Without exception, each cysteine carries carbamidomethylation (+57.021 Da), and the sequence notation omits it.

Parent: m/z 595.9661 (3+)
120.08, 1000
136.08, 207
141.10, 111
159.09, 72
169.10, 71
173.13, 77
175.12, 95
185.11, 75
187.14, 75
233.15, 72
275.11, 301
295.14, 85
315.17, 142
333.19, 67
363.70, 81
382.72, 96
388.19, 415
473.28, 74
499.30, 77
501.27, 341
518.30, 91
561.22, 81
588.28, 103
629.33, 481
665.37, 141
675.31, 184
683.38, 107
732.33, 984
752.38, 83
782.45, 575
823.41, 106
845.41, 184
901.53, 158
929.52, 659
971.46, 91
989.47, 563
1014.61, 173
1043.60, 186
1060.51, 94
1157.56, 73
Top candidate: (+42.01)-TMLLQPAGSLGSYSYR
Certainty: 85%
Other candidates: other, probability 15%
Mods: acetylation on the N-terminus
Calculated monoisotopic mass: 1784.8767 Da
Error: -0.1 ppm
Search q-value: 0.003
From protein: Prostaglandin-H2 D-isomerase (PTGDS, P41222)
Organism: Homo sapiens
Measured neutral mass: 1784.876 Da
Residues the ladder does not order: T1-M2, G8-S9, Y13-Y15
Identified fragments: immonium Y at 136.08 | y1 at 175.12 | b2 at 275.11 | b3 at 388.19 | a4 at 473.28 | b4 at 501.27 | y4 at 588.28 | b5 at 629.33 | y5 at 675.31 | y6 at 732.33 | y7 at 845.41 | y9-H2O at 971.46 | y9 at 989.47 | y10 at 1060.51 | y11 at 1157.56

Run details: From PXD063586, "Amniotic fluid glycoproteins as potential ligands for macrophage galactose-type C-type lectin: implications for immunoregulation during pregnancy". Origin (species): Homo sapiens. Conditions of this sample: material: amniotic fluid. Protein cleavage by trypsin. Which instrument? Orbitrap Exploris 480.